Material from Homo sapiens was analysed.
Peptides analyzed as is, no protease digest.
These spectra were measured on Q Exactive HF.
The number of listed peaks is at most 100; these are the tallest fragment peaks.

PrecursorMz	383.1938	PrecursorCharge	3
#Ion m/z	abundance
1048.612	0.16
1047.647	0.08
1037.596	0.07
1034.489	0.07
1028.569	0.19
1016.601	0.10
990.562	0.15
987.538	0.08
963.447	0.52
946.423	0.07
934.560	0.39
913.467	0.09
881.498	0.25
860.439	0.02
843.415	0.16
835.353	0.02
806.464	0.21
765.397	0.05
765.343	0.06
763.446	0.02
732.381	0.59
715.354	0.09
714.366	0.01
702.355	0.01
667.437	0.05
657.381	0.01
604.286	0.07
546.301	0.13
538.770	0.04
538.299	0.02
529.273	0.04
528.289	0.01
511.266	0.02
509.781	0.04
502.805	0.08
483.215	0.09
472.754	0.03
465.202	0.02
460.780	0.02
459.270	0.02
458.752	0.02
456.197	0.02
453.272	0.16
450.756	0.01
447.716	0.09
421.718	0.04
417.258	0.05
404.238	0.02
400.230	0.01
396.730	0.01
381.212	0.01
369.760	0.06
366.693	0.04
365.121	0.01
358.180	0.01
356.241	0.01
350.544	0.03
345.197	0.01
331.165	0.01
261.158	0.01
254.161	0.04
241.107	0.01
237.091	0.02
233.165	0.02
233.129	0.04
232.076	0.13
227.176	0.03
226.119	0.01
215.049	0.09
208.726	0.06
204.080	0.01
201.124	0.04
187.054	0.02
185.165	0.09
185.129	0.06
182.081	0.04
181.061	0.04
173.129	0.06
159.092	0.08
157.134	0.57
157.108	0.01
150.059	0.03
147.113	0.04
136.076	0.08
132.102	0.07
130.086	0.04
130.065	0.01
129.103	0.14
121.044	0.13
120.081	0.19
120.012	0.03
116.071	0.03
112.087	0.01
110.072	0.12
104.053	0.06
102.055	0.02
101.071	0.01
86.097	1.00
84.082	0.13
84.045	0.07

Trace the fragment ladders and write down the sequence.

Precursor m/z = 383.1938, charge = 3+, neutral mass = 1146.560 Da.

y series | from C-terminus | start H2O + H+ (19.018):
y1 147.113: +128.095 = K
y2 261.158: +114.045 = N
y3 417.258: +156.100 = R
y4 546.301: +129.043 = E
y5 732.381: +186.080 = W
y6 860.439: +128.058 = Q
y7 963.447: +103.008 = C
What remains between the final y ion and the whole peptide (MH+)? 184.12 = a gap consistent with A + L/I

That gives [184.12]CQWERNK; these steps do not settle the rest.

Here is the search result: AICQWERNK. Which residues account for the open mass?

184.12: AI, 184.121 by calculation
Whole peptide: calculated 1146.560 Da, measured 1146.560.

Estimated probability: 99%
Labelled peaks: 84.045 is imm E-H2O, 84.082 is imm K-NH3, 86.097 is imm L/I, 101.071 is imm Q, 102.055 is imm E, 112.087 is imm R-NH3, 129.103 is y_1-H2O, 130.086 is y_1-NH3, 147.113 is y_1, 157.134 is a_2, 159.092 is imm W, 185.129 is b_2, 204.080 is int(CQ-CO), 232.076 is int(CQ), 261.158 is y_2, 358.180 is y_5-NH3(2+), 366.693 is y_5(2+), 400.230 is y_3-NH3, 417.258 is y_3, 421.718 is y_6-H2O(2+), 528.289 is y_4-H2O, 529.273 is y_4-NH3, 538.770 is y_8(2+), 546.301 is y_4, 714.366 is y_5-H2O, 715.354 is y_5-NH3, 732.381 is y_5, 843.415 is y_6-NH3, 860.439 is y_6, 946.423 is y_7-NH3, 963.447 is y_7